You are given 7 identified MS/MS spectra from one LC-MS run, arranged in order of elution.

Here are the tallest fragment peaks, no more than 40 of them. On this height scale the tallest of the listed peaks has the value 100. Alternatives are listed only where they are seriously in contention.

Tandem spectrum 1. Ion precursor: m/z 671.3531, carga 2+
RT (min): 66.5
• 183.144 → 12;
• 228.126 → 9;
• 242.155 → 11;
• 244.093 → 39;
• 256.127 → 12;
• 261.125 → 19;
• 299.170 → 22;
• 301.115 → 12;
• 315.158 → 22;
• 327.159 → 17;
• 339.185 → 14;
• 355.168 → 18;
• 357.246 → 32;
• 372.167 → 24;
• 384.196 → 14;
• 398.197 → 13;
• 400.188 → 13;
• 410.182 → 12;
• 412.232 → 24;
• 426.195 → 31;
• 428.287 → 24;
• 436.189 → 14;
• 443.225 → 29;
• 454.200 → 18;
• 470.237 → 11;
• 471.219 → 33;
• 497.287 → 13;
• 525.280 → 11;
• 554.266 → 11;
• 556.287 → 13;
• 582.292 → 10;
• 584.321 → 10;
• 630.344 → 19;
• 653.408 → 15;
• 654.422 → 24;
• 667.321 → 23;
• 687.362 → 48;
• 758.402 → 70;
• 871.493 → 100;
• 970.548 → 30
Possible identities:
#1 AGDQVIAGSDAPIK (very high)
Calculated mass: 1340.6936 Da
Error: -1.5 ppm
Backbone bonds with an ion: 8 of 13
Annotated peaks:
• 183.144 → 12 none;
• 228.126 → 9 none;
• 242.155 → 11 none;
• 244.093 → 39 b3;
• 256.127 → 12 none;
• 261.125 → 19 none;
• 299.170 → 22 none;
• 301.115 → 12 int. GDQ;
• 315.158 → 22 none;
• 327.159 → 17 none;
• 339.185 → 14 none;
• 355.168 → 18 none;
• 357.246 → 32 y3;
• 372.167 → 24 none;
• 384.196 → 14 none;
• 398.197 → 13 none;
• 400.188 → 13 none;
• 410.182 → 12 none;
• 412.232 → 24 none;
• 426.195 → 31 none;
• 428.287 → 24 y4;
• 436.189 → 14 none;
• 443.225 → 29 a5;
• 454.200 → 18 none;
• 470.237 → 11 none;
• 471.219 → 33 b5;
• 497.287 → 13 none;
• 525.280 → 11 none;
• 554.266 → 11 none;
• 556.287 → 13 none;
• 582.292 → 10 none;
• 584.321 → 10 none;
• 630.344 → 19 y6;
• 653.408 → 15 none;
• 654.422 → 24 none;
• 667.321 → 23 none;
• 687.362 → 48 y7;
• 758.402 → 70 y8;
• 871.493 → 100 y9;
• 970.548 → 30 y10

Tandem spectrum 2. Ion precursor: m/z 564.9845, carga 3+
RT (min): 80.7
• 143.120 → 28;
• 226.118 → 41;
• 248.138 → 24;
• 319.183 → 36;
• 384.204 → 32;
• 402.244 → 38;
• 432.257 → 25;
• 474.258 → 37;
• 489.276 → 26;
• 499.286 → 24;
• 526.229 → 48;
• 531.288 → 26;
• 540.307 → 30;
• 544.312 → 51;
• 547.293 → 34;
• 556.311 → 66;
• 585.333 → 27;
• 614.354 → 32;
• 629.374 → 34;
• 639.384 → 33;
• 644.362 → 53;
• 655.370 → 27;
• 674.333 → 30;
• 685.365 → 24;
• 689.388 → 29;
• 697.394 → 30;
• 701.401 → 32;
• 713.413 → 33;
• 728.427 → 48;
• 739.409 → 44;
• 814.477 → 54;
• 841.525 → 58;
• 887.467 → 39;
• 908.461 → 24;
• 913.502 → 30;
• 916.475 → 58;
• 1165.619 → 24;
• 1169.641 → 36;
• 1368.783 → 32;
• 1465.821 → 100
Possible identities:
#1 GAVPGAAGGDVIVRPASKA (high)
Calculated mass: 1691.9319 Da
Error: -0.1 ppm
Backbone bonds with an ion: 5 of 18
Annotated peaks:
• 143.120 → 28 none;
• 226.118 → 41 none;
• 248.138 → 24 none;
• 319.183 → 36 none;
• 384.204 → 32 none;
• 402.244 → 38 none;
• 432.257 → 25 none;
• 474.258 → 37 none;
• 489.276 → 26 y16+++;
• 499.286 → 24 none;
• 526.229 → 48 none;
• 531.288 → 26 none;
• 540.307 → 30 none;
• 544.312 → 51 none;
• 547.293 → 34 none;
• 556.311 → 66 none;
• 585.333 → 27 y12++;
• 614.354 → 32 none;
• 629.374 → 34 y6;
• 639.384 → 33 none;
• 644.362 → 53 none;
• 655.370 → 27 none;
• 674.333 → 30 none;
• 685.365 → 24 none;
• 689.388 → 29 none;
• 697.394 → 30 none;
• 701.401 → 32 none;
• 713.413 → 33 none;
• 728.427 → 48 none;
• 739.409 → 44 none;
• 814.477 → 54 none;
• 841.525 → 58 y8;
• 887.467 → 39 none;
• 908.461 → 24 none;
• 913.502 → 30 none;
• 916.475 → 58 none;
• 1165.619 → 24 none;
• 1169.641 → 36 y12;
• 1368.783 → 32 y15;
• 1465.821 → 100 y16

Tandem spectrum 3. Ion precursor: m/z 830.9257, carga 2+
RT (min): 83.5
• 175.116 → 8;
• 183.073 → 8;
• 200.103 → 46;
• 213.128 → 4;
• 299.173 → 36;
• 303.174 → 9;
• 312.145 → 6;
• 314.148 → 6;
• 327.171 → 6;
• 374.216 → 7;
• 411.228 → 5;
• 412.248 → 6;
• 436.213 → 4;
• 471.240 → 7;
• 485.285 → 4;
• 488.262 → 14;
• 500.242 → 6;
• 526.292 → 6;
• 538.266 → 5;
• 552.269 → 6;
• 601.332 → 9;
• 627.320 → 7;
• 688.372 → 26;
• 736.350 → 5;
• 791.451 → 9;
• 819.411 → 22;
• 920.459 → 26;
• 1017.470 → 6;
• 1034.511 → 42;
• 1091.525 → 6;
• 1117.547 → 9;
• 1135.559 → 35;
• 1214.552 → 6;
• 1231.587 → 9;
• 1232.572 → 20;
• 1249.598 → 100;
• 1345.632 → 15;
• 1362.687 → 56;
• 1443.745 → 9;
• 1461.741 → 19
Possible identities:
#1 AQVINTNTMSLNAQR (very high)
Calculated mass: 1659.8363 Da
Error: +0.4 ppm
Backbone bonds with an ion: 13 of 14
Annotated peaks:
• 175.116 → 8 y1;
• 183.073 → 8 b2-NH3;
• 200.103 → 46 b2;
• 213.128 → 4 none;
• 299.173 → 36 b3;
• 303.174 → 9 y2;
• 312.145 → 6 none;
• 314.148 → 6 int. NAQ;
• 327.171 → 6 none;
• 374.216 → 7 y3;
• 411.228 → 5 none;
• 412.248 → 6 b4;
• 436.213 → 4 none;
• 471.240 → 7 y4-NH3;
• 485.285 → 4 none;
• 488.262 → 14 y4;
• 500.242 → 6 none;
• 526.292 → 6 b5;
• 538.266 → 5 none;
• 552.269 → 6 none;
• 601.332 → 9 y5;
• 627.320 → 7 none;
• 688.372 → 26 y6;
• 736.350 → 5 none;
• 791.451 → 9 none;
• 819.411 → 22 y7;
• 920.459 → 26 y8;
• 1017.470 → 6 y9-NH3;
• 1034.511 → 42 y9;
• 1091.525 → 6 none;
• 1117.547 → 9 y10-H2O;
• 1135.559 → 35 y10;
• 1214.552 → 6 none;
• 1231.587 → 9 y11-H2O;
• 1232.572 → 20 y11-NH3;
• 1249.598 → 100 y11;
• 1345.632 → 15 y12-NH3;
• 1362.687 → 56 y12;
• 1443.745 → 9 y13-H2O;
• 1461.741 → 19 y13

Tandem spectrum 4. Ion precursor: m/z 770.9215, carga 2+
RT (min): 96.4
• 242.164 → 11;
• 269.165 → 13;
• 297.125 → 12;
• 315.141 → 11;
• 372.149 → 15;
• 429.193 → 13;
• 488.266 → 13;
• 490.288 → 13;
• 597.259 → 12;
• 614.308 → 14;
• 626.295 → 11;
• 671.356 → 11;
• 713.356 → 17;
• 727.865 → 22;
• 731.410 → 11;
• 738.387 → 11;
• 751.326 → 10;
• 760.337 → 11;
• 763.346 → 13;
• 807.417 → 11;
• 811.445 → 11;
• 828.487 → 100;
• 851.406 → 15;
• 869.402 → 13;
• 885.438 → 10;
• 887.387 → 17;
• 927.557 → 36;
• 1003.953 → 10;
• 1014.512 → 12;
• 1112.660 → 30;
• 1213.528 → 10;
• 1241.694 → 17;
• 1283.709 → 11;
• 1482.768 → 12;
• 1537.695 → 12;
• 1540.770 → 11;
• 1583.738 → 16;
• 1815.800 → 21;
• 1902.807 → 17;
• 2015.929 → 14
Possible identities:
#1 AEVEGQVPIQTLTR (high)
Calculated mass: 1539.8257 Da
Error: +1.8 ppm
Backbone bonds with an ion: 4 of 13
Annotated peaks:
• 242.164 → 11 none;
• 269.165 → 13 none;
• 297.125 → 12 none;
• 315.141 → 11 none;
• 372.149 → 15 none;
• 429.193 → 13 b4;
• 488.266 → 13 none;
• 490.288 → 13 none;
• 597.259 → 12 b6-NH3;
• 614.308 → 14 none;
• 626.295 → 11 none;
• 671.356 → 11 none;
• 713.356 → 17 b7;
• 727.865 → 22 none;
• 731.410 → 11 none;
• 738.387 → 11 none;
• 751.326 → 10 none;
• 760.337 → 11 none;
• 763.346 → 13 none;
• 807.417 → 11 none;
• 811.445 → 11 none;
• 828.487 → 100 y7;
• 851.406 → 15 none;
• 869.402 → 13 none;
• 885.438 → 10 none;
• 887.387 → 17 none;
• 927.557 → 36 y8;
• 1003.953 → 10 none;
• 1014.512 → 12 none;
• 1112.660 → 30 y10;
• 1213.528 → 10 none;
• 1241.694 → 17 y11;
• 1283.709 → 11 none;
• 1482.768 → 12 none;
• 1537.695 → 12 none;
• 1540.770 → 11 none;
• 1583.738 → 16 none;
• 1815.800 → 21 none;
• 1902.807 → 17 none;
• 2015.929 → 14 none

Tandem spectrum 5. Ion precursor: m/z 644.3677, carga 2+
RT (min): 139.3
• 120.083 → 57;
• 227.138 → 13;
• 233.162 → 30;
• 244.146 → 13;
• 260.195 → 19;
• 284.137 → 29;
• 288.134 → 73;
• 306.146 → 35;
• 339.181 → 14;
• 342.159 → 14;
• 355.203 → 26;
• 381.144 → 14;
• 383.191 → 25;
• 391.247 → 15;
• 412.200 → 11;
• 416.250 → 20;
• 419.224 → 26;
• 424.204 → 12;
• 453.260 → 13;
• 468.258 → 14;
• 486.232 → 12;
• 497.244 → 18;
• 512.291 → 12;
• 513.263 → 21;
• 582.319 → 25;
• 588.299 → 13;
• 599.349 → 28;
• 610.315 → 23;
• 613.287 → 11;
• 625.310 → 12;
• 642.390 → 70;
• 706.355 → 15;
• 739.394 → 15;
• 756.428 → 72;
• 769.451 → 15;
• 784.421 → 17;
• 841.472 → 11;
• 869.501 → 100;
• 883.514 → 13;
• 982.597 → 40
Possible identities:
#1 GTFIINPEGVIK (high)
Calculated mass: 1286.7234 Da
Error: -2.0 ppm
Backbone bonds with an ion: 5 of 11
Annotated peaks:
• 120.083 → 57 imm F;
• 227.138 → 13 none;
• 233.162 → 30 none;
• 244.146 → 13 none;
• 260.195 → 19 y2;
• 284.137 → 29 none;
• 288.134 → 73 b3-H2O;
• 306.146 → 35 b3;
• 339.181 → 14 none;
• 342.159 → 14 none;
• 355.203 → 26 none;
• 381.144 → 14 none;
• 383.191 → 25 int. PEGV;
• 391.247 → 15 none;
• 412.200 → 11 none;
• 416.250 → 20 none;
• 419.224 → 26 b4;
• 424.204 → 12 none;
• 453.260 → 13 none;
• 468.258 → 14 none;
• 486.232 → 12 none;
• 497.244 → 18 none;
• 512.291 → 12 none;
• 513.263 → 21 none;
• 582.319 → 25 none;
• 588.299 → 13 none;
• 599.349 → 28 none;
• 610.315 → 23 none;
• 613.287 → 11 none;
• 625.310 → 12 none;
• 642.390 → 70 y6;
• 706.355 → 15 none;
• 739.394 → 15 y7-NH3;
• 756.428 → 72 y7;
• 769.451 → 15 none;
• 784.421 → 17 none;
• 841.472 → 11 none;
• 869.501 → 100 y8;
• 883.514 → 13 none;
• 982.597 → 40 y9

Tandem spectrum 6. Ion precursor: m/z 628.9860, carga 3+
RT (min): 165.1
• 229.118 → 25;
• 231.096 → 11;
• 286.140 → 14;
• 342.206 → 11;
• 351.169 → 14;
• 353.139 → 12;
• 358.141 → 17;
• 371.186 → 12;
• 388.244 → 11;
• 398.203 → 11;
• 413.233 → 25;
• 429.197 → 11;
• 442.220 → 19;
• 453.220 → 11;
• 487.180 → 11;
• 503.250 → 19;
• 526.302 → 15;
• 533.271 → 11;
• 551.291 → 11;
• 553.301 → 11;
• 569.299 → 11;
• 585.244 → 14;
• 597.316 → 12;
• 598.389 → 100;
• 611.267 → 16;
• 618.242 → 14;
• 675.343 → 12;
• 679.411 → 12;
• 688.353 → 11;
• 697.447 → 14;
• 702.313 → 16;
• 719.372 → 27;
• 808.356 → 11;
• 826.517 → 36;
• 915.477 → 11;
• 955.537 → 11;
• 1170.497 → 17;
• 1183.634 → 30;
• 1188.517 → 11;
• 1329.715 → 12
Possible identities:
#1 GDLGVEMPMEEVPLLQK (high)
Calculated mass: 1883.9373 Da
Error: -0.6 ppm
Backbone bonds with an ion: 6 of 16
Annotated peaks:
• 229.118 → 25 none;
• 231.096 → 11 none;
• 286.140 → 14 b3;
• 342.206 → 11 none;
• 351.169 → 14 none;
• 353.139 → 12 none;
• 358.141 → 17 int. EMP;
• 371.186 → 12 none;
• 388.244 → 11 none;
• 398.203 → 11 none;
• 413.233 → 25 none;
• 429.197 → 11 none;
• 442.220 → 19 none;
• 453.220 → 11 none;
• 487.180 → 11 none;
• 503.250 → 19 none;
• 526.302 → 15 none;
• 533.271 → 11 none;
• 551.291 → 11 none;
• 553.301 → 11 none;
• 569.299 → 11 none;
• 585.244 → 14 none;
• 597.316 → 12 none;
• 598.389 → 100 y5;
• 611.267 → 16 none;
• 618.242 → 14 none;
• 675.343 → 12 none;
• 679.411 → 12 none;
• 688.353 → 11 none;
• 697.447 → 14 y6;
• 702.313 → 16 b7;
• 719.372 → 27 none;
• 808.356 → 11 none;
• 826.517 → 36 y7;
• 915.477 → 11 none;
• 955.537 → 11 y8;
• 1170.497 → 17 b11-H2O;
• 1183.634 → 30 y10;
• 1188.517 → 11 none;
• 1329.715 → 12 none

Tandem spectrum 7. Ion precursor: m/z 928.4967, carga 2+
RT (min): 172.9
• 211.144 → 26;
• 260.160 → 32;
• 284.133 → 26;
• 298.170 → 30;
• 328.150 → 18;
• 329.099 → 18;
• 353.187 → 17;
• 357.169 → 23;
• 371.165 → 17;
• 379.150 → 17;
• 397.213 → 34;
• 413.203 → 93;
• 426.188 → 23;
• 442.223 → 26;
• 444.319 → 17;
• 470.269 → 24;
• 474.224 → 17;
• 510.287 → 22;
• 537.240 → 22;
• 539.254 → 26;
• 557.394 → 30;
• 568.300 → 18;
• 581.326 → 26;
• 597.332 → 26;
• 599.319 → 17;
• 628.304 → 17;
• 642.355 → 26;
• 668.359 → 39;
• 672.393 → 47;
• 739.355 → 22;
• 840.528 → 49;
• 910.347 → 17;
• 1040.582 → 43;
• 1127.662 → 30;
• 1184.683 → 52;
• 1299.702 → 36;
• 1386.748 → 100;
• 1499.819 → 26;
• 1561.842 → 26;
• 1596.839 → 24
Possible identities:
#1 AGMPLSDGSISPADILAIK (high)
Calculated mass: 1854.9761 Da
Error: +1.5 ppm
Backbone bonds with an ion: 8 of 18
Annotated peaks:
• 211.144 → 26 none;
• 260.160 → 32 none;
• 284.133 → 26 none;
• 298.170 → 30 none;
• 328.150 → 18 none;
• 329.099 → 18 none;
• 353.187 → 17 none;
• 357.169 → 23 none;
• 371.165 → 17 none;
• 379.150 → 17 none;
• 397.213 → 34 none;
• 413.203 → 93 int. PLSD;
• 426.188 → 23 none;
• 442.223 → 26 none;
• 444.319 → 17 y4;
• 470.269 → 24 none;
• 474.224 → 17 none;
• 510.287 → 22 int. PADIL;
• 537.240 → 22 none;
• 539.254 → 26 b6-H2O;
• 557.394 → 30 y5;
• 568.300 → 18 none;
• 581.326 → 26 int. PADILA;
• 597.332 → 26 none;
• 599.319 → 17 none;
• 628.304 → 17 none;
• 642.355 → 26 none;
• 668.359 → 39 none;
• 672.393 → 47 none;
• 739.355 → 22 none;
• 840.528 → 49 y8;
• 910.347 → 17 none;
• 1040.582 → 43 none;
• 1127.662 → 30 y11;
• 1184.683 → 52 y12;
• 1299.702 → 36 y13;
• 1386.748 → 100 y14;
• 1499.819 → 26 y15;
• 1561.842 → 26 none;
• 1596.839 → 24 none

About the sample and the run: The peptides result from digestion with trypsin. Source instrument: TripleTOF 5600.